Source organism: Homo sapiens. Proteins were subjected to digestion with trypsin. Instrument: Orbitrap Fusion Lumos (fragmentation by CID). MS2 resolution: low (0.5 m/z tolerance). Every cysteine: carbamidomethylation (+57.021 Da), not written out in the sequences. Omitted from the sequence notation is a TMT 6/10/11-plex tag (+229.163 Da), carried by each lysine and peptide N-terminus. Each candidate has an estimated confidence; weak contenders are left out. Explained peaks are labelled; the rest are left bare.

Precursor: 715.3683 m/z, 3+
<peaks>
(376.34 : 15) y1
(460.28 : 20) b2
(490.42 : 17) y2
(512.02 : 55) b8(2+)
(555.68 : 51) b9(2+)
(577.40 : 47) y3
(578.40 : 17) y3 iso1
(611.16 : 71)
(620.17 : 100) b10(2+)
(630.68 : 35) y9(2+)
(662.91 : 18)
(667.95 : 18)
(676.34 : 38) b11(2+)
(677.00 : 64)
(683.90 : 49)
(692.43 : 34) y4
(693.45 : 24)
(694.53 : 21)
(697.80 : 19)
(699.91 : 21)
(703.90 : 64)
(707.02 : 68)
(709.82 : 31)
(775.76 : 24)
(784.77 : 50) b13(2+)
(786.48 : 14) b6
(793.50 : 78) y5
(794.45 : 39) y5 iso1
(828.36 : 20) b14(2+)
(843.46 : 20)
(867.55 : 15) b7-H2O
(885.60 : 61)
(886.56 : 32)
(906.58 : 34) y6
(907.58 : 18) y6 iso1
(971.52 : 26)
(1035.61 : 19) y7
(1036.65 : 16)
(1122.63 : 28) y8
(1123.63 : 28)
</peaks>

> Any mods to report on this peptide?
Negative.

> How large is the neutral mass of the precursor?
2143.083 Da, i.e. (m/z − 1.00728) × 3.

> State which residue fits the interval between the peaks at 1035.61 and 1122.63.
The gap comes to 87.02. The residue that fits is serine (S), residue mass 87.03.

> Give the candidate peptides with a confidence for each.
* DDAPASVHSEITDSNK (prob. 0.99)

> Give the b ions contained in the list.
b2, b6, b8, b9, b10, b11, b13 and b14.

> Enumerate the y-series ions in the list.
y1, y2, y3, y4, y5, y6, y7, y8 and y9.